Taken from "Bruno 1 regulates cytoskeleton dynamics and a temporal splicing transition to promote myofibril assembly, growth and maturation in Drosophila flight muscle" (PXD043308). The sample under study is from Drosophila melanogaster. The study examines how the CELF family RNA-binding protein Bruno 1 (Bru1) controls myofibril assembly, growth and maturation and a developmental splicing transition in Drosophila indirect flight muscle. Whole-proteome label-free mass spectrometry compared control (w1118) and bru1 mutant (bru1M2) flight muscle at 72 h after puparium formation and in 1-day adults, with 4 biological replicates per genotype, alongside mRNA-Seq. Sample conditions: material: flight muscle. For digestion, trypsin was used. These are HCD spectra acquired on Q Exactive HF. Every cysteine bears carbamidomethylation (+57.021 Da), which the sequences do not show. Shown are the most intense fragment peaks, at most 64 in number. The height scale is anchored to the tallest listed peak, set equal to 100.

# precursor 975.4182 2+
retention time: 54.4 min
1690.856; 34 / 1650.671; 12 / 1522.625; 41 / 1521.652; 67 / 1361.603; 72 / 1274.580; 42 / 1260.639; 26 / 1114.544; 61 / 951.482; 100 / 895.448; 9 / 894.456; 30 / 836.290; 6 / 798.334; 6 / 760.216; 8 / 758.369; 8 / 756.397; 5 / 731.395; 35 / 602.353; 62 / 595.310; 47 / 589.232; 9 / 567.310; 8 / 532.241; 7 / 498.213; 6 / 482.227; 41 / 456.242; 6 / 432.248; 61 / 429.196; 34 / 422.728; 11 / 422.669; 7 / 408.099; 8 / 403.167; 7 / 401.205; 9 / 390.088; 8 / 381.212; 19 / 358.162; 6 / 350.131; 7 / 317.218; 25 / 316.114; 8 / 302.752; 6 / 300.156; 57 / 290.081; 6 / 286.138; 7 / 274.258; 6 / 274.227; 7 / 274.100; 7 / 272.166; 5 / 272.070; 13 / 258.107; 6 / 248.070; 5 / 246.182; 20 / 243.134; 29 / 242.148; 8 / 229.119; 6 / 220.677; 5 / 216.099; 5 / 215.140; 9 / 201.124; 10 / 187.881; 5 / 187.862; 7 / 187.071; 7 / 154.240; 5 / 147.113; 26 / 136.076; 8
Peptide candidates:
#1 ADIECSCYGYEGIDAVK - 99%
Mods: only the fixed ones; Elemental formula: C82H124N20O31S2; Error: +1.8 ppm; Intensity explained: 70%; Cleavages seen: 14 of 16; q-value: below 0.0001; Protein: Eukaryotic translation initiation factor 2 subunit 1 (eIF2alpha, P41374); Position in protein: 191-207; Protein's organism: Drosophila melanogaster; Measured neutral mass: 1948.822 Da; Order not shown by the fragments: A1-D2, G12-I13
Fragment matches:
ion	m/z
Imm-Y	136.08
y(1)	147.11
b(2)	187.07
internal DI-CO	201.12
internal IE-CO	215.14
internal DI	229.12
internal IE	243.13
y(2)	246.18
internal CS	248.07
internal EC-H2O	272.07
a(3)	272.17
internal GID	286.14
internal EC	290.08
b(3)	300.16
y(3)	317.22
internal DIE	358.16
internal CSC-H2O	390.09
a(4)	401.21
internal IEC	403.17
internal CSC	408.10
b(4)	429.20
y(4)	432.25
b(5)	589.23
y(6)	602.35
y(7)	731.40
b(7)	836.29
y(8)	894.46
y(9)	951.48
y(10)	1114.54
y(11)	1274.58
y(12)	1361.60
y(13)	1521.65
y(14)	1650.67